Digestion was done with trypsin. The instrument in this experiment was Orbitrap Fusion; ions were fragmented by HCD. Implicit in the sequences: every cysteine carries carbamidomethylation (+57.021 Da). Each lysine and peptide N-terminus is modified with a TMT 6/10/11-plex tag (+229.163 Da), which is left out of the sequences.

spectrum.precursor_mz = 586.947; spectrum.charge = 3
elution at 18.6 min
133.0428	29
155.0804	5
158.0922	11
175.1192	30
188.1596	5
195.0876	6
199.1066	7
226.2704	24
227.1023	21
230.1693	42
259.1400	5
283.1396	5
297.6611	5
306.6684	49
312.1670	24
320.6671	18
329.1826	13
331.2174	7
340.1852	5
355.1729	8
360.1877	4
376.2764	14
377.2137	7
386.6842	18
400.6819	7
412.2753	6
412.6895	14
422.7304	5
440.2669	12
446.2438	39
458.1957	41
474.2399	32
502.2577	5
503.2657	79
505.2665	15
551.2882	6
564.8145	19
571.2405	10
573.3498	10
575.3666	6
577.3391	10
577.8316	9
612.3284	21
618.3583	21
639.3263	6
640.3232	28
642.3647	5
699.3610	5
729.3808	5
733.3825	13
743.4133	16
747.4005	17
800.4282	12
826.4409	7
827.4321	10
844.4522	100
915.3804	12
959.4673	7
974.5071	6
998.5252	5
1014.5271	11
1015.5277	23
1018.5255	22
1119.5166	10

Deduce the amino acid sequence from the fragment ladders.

In neutral form, the 3+ precursor at m/z 586.947 has a mass of 1757.819 Da.

Start at 19.018 (water plus a proton) and follow the y series from the C-terminus:
y1 175.1192: +156.1014 = R
y3 377.2137: +202.0945 = tentatively A + M, or T + T, order unknown
y4 505.2665: +128.0528 = Q
y5 618.3583: +113.0918 = L/I
y6 747.4005: +129.0422 = E
y7 844.4522: +97.0517 = P
y8 959.4673: +115.0151 = D
y9 1119.5166: +160.0493 = C(+57.02)
The whole peptide (MH+) lies 639.31 above the last y ion, matching a gap of unknown composition

Reading the b ions from the N-terminus, with a proton (1.007) as the start:
b1 331.2174: +330.2101 = T with the terminal +229.16
b2 446.2438: +115.0264 = a mass that would fit D
b3 503.2657: +57.0219 = G
b4 640.3232: +137.0575 = H
b6 915.3804: +275.0572 = tentatively C(+57.02) + D, order unknown

The steps fix T[gap 115.0264]GHCDPELQ[gap 202.0945]R, where a mass stands for residues that they leave open. Each L may be isoleucine.

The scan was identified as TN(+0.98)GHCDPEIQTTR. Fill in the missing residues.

115.0264 = N(+0.98) (calculated 115.027)
202.0945 = TT (calculated 202.095)
The whole peptide comes to 1757.821 Da, against 1757.819 measured.

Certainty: 0.99
Peaks accounted for: 844.4522 y7; 503.2657 b3; 230.1693 whole tag; 458.1957 b6^2+; 446.2438 b2; 175.1192 y1; 133.0428 imm(C(cam)); 640.3232 b4; 227.1023 int PE; 618.3583 y5; 612.3284 a4; 320.6671 b4^2+; 747.4005 y6; 505.2665 y4; 915.3804 b6; 158.0922 y1-NH3; 571.2405 b8^2+; 827.4321 y7-NH3; 1119.5166 y9; 377.2137 y3; 331.2174 b1; 199.1066 int PE-CO; 959.4673 y8; 826.4409 y7-H2O; 400.6819 b5^2+; 195.0876 int GH; 340.1852 int PEI; 259.1400 y2-NH3; 729.3808 y6-H2O; 422.7304 y7^2+; 360.1877 y3-NH3